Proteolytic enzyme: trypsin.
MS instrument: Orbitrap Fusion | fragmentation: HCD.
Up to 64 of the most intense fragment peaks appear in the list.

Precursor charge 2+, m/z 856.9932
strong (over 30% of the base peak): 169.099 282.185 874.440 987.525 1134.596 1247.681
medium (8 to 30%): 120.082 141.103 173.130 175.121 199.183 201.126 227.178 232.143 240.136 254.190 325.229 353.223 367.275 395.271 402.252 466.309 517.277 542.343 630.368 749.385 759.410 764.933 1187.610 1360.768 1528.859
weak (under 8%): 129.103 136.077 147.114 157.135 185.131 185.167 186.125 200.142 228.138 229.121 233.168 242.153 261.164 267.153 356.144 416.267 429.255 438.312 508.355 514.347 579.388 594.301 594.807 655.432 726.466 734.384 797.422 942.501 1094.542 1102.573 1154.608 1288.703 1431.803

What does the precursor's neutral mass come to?
1711.972 Da, the result of (m/z minus 1.00728) times 2.

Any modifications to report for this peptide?
None to report.

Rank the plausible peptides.
LAPAIIFIDELDAVGR
How sure: 0.99
Alternatives: none found

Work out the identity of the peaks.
{"y10": 1134.596, "b3": 282.185, "y11": 1247.681, "int(AP)": 169.099, "y8": 874.440, "y9": 987.525, "int(PAII)": 395.271, "y7": 759.410, "y12": 1360.768, "b4": 353.223, "y4": 402.252, "immonium F": 120.082, "b5": 466.309, "int(PAIIF)": 542.343, "int(AP-CO)": 141.103, "y1": 175.121, "y2": 232.143, "y14^2+": 764.933, "int(II-CO)": 199.183, "y6": 630.368, "y5": 517.277, "a3": 254.190, "int(II)": 227.178, "a4": 325.229, "y14": 1528.859, "int(APA)": 240.136, "int(ID-CO)": 201.126, "b2": 185.131, "y13": 1431.803, "a2": 157.135, "int(AVG)": 228.138, "int(IF)": 261.164, "a5": 438.312, "int(IF-CO)": 233.168, "b7": 726.466, "int(ID)": 229.121}